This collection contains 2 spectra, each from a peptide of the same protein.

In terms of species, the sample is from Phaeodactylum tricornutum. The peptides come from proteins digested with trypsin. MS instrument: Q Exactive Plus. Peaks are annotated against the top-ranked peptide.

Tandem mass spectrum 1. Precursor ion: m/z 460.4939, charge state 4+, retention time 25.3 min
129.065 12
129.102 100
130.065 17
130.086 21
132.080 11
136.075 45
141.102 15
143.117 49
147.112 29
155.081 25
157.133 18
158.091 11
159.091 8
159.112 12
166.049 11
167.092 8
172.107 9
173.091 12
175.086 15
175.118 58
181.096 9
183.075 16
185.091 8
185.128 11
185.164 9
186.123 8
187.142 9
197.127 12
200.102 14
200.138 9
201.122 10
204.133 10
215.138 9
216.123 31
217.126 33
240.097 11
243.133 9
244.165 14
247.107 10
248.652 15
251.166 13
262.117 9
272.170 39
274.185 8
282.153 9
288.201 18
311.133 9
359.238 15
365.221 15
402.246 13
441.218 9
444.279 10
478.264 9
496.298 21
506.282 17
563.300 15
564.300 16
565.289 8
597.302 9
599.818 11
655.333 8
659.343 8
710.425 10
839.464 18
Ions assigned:
- 158.091: y1-NH3
- 172.107: a2
- 175.118: y1
- 183.075: b2-NH3
- 200.102: b2
- 248.652: y4^2+
- 288.201: y2
- 311.133: b3-NH3
- 359.238: y3
- 496.298: y4
- 564.300: y9^2+
- 599.818: y10^2+
- 655.333: y11-H2O^2+
- 710.425: y6
- 839.464: y7
Suggested sequence: AQQALEAC(+57.02)KETIHALR (prob. 99%)

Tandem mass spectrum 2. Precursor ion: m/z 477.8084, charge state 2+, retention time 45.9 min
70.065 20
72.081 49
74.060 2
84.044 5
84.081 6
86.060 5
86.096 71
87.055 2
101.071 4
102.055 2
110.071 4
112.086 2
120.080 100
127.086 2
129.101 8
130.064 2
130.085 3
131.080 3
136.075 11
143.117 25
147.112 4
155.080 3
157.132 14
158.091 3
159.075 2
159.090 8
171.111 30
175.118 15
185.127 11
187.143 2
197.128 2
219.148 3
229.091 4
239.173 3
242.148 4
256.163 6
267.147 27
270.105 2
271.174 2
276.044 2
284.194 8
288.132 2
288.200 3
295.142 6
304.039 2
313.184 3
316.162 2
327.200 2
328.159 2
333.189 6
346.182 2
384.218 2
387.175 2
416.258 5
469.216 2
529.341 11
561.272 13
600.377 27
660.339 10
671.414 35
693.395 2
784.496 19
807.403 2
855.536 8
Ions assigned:
- 72.081: Imm-V
- 84.044: Imm-Q-NH3
- 86.096: Imm-L/I
- 101.071: Imm-Q
- 112.086: Imm-R-NH3
- 143.117: a2
- 157.132: internal AL-CO
- 158.091: y1-NH3
- 171.111: b2
- 175.118: y1
- 185.127: internal AL
- 242.148: internal LQ
- 256.163: internal ALA
- 271.174: y2-NH3
- 284.194: b3
- 288.200: y2
- 313.184: internal ALQ
- 327.200: internal ALAA
- 384.218: internal AALQ
- 416.258: y3
- 529.341: y4
- 600.377: y5
- 671.414: y6
- 784.496: y7
- 855.536: y8
Suggested sequence: VALAALQIR (prob. 99%)

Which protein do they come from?
Uncharacterized protein (PHATR_10319, B5Y4R1).

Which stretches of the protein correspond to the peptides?
VALAALQIR (306-314), AQQALEACKETIHALR (921-936).

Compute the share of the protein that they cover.
Sequence coverage: 25/1032 residues, 2%.